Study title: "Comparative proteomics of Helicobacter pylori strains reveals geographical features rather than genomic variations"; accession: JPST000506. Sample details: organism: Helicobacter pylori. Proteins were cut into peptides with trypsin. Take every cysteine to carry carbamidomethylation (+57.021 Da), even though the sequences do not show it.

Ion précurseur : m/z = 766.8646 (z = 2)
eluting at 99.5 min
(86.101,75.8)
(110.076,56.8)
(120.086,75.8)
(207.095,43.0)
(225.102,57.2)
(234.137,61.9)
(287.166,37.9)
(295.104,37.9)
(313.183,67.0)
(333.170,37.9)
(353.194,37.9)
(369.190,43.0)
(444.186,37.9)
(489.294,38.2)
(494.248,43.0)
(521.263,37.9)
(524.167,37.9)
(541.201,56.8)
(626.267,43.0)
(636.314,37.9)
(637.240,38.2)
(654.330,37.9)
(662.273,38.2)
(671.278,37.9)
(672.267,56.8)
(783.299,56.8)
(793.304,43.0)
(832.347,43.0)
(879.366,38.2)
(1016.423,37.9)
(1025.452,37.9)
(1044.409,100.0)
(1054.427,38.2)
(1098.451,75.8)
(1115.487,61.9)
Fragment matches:
234.14 y(2)
287.17 y(3)-H2O
489.29 y(5)
524.17 b(5)-NH3
541.20 b(5)
637.24 b(6)-NH3
783.30 b(7)
879.37 b(8)-H2O
1016.42 a(9)
1044.41 b(9)
1098.45 b(10)-NH3
1115.49 b(10)
Best match: NSSDHLENFAIASK (strong, 90%)
Modifications: none; Formula: C65H101N19O24; Precursor mass error: -7.8 ppm; Share of listed intensity explained: 38%; Cleavages seen: 5 of 13; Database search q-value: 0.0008; Precursor neutral mass: 1531.715 Da